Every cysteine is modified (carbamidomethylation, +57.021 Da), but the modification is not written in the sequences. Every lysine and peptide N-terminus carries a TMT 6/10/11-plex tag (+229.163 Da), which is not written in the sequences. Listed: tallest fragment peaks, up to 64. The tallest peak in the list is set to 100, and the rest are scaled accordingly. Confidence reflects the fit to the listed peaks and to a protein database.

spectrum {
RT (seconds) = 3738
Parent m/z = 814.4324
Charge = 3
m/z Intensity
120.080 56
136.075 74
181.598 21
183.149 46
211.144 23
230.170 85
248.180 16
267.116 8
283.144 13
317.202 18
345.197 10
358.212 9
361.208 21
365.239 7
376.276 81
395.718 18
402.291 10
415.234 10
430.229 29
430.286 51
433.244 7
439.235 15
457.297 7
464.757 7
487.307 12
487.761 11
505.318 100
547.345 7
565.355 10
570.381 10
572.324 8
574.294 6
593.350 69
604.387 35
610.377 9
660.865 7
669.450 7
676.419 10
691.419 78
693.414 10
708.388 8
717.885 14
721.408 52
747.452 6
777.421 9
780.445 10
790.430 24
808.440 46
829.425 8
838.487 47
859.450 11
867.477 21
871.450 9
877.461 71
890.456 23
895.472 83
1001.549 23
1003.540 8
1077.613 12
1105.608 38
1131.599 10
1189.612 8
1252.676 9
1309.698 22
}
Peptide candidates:
* SLYQSSPLFGMYFSVEK (60%)
* SIYQSSPLFGMYFSVEK (40%)
The sequence fits with Ile and with Leu.
Neutral mass: 2440.275 Da
Labelled peaks (best match):
y_2	505.318
whole tag	230.170
b_6	895.472
y_1	376.276
y_4	691.419
imm(Y)	136.075
b_6-H2O	877.461
b_3	593.350
imm(F)	120.080
b_4	721.408
b_2	430.286
y_5	838.487
int. PL-CO	183.149
b_5	808.440
b_8	1105.608
y_3	604.387
b_5-H2O	790.430
int. PL	211.144
y_6	1001.549
b_10	1309.698
a_6	867.477
b_1	317.202
a_8	1077.613
y_2-H2O	487.307
int. PLFG	415.234
a_5	780.445
a_3	565.355
a_4	693.414
a_2	402.291
int. PLF	358.212
b_9	1252.676
y_8	1189.612

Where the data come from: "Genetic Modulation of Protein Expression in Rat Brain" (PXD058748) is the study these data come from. The sample comes from Rattus norvegicus. Sample details: material: whole brain. The proteins had been digested by trypsin. The fragmentation method was HCD, and the measurements were made on Orbitrap Fusion.